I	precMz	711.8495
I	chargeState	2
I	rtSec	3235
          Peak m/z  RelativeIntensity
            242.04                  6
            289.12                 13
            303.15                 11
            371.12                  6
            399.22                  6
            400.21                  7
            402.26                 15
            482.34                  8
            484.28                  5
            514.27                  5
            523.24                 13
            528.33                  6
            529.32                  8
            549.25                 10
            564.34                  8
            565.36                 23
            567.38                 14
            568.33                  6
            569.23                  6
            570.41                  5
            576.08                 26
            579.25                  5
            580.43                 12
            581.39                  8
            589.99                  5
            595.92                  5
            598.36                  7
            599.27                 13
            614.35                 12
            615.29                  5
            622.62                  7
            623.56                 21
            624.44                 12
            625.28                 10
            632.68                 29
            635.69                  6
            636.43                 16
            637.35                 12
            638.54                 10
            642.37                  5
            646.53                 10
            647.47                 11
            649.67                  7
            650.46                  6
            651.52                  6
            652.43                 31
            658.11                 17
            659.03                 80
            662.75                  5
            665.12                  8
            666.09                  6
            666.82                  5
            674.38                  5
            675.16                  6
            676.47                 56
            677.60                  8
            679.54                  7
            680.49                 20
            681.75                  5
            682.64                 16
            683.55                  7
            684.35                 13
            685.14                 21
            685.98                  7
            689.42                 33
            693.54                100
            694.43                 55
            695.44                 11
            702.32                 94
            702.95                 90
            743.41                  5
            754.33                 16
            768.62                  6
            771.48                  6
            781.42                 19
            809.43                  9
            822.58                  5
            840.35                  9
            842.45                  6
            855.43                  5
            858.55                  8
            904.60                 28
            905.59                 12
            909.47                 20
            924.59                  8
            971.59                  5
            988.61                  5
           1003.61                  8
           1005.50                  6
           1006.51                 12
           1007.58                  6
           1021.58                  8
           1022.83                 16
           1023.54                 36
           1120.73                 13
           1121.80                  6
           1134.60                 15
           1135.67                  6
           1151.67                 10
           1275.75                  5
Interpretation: unknown
Precursor neutral mass: 1421.684 Da

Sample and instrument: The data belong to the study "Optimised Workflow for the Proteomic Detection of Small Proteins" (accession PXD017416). The sample was sourced from Bacillus subtilis subsp. subtilis str. 168. Conditions of this sample: strain: 168 trp+; material: cells; extract: trypsin digest; method: LTQ Orbitrap Elite, CID. Digest: trypsin. Acquired with CID fragmentation. Fragment masses are of low resolution, good to about 0.5 m/z.